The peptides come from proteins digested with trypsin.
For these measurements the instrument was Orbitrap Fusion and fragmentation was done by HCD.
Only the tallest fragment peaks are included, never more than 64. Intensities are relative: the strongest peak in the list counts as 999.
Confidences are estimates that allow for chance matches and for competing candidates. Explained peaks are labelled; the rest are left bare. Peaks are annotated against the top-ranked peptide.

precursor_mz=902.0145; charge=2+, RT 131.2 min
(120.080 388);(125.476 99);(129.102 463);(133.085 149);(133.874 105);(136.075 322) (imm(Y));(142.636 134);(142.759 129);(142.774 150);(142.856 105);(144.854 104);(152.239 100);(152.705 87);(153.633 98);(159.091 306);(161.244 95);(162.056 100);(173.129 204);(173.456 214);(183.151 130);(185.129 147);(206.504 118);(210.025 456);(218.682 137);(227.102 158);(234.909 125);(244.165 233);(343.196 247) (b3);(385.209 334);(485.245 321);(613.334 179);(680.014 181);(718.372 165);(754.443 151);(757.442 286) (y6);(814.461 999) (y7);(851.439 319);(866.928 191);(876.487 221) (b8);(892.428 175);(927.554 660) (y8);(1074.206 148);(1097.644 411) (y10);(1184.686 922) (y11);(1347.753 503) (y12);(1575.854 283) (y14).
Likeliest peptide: VKDLYSGLIGPLIVC[Carbamidomethyl]R, 98%
Formula: C82H139N21O22S | Error: +1.1 ppm | Matched intensity: 42% | Bond coverage: 8 of 15 | Observed mass: 1802.014 Da